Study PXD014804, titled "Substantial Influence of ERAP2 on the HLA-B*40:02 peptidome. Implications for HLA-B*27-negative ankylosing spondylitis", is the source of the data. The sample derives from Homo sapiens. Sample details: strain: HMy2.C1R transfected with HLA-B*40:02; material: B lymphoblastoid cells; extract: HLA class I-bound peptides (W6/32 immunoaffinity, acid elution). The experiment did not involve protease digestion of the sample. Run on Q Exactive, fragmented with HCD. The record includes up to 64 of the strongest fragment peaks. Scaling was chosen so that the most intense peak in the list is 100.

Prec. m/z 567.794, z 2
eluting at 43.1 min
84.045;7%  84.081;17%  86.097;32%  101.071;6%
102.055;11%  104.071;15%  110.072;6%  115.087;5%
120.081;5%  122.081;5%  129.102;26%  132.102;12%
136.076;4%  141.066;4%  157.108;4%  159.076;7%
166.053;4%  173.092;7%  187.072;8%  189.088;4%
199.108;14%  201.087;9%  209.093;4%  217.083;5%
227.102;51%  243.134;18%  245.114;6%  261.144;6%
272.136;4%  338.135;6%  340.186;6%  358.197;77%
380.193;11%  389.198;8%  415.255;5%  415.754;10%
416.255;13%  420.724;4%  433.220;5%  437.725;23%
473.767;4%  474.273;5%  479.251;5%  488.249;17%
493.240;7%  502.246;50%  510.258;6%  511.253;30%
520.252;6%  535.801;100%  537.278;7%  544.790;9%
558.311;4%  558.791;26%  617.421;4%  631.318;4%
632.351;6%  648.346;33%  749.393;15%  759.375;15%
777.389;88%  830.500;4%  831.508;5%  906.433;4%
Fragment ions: 132.102: y(1), 261.144: y(2), 358.197: y(3), 433.220: b(3), 520.252: b(4), 648.346: b(5), 777.389: b(6), 389.198: b(6)²⁺, 437.725: b(7)²⁺, 502.246: b(8)²⁺, 243.134: y(2)-H2O, 340.186: y(3)-H2O, 631.318: b(5)-NH3, 759.375: b(6)-H2O, 380.193: b(6)-H2O²⁺, 493.240: b(8)-H2O²⁺, 749.393: a(6), 558.791: p-H2O²⁺, 199.108: internal-EP-CO, 209.093: internal-EP-H2O, 227.102: internal-EP, 84.045: Imm-E-H2O, 84.081: Imm-K-NH3, 86.097: Imm-L/I, 102.055: Imm-E, 120.081: Imm-F
What it could be:
1) REFSKEPEL (99%)
Theoretical neutral mass: 1133.5717 Da
Backbone bonds with an ion: 6 of 8
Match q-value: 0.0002
Measured neutral mass: 1133.573 Da
Order taken from the database: R1-F3